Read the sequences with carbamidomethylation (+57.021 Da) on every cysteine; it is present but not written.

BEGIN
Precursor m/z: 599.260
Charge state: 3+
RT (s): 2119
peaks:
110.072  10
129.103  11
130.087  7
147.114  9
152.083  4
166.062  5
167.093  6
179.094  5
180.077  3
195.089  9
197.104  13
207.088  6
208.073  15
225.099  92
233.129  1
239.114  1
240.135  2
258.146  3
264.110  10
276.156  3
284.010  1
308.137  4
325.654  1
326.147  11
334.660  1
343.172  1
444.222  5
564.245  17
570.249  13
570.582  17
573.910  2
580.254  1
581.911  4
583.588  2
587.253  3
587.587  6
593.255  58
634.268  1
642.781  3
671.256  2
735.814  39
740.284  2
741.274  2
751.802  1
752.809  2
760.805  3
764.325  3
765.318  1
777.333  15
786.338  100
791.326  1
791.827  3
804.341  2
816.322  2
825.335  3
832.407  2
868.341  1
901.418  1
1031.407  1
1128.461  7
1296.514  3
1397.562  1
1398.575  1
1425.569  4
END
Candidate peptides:
1. SHTGERPYSCQTCGR (good, 90%)
Cleavages seen: 7 of 14 | Source protein: Zinc finger and SCAN domain-containing protein 10 (ZSCAN10, Q96SZ4) | Protein positions: 683-697 | Observed mass: 1794.758 Da | Stretches of unproven order: G4-E5, S9-R15
What each peak is:
110.07,immonium H
197.10,a2
207.09,b2-H2O
225.10,b2
239.11,internal HT
308.14,b3-H2O
325.65,b6-H2O 2+
326.15,b3
334.66,b6 2+
343.17,internal GER
444.22,internal TGER
570.25,y14 3+
570.58,y14 3+ M+1
593.26,p-H2O 3+
634.27,y10-NH3 2+
642.78,y10 2+
735.81,y12 2+
777.33,y13-H2O 2+
786.34,y13 2+
868.34,y7
1031.41,y8
1128.46,y9

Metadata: The sample under study is from Homo sapiens. Protein cleavage by trypsin. Ion dissociation was performed by HCD.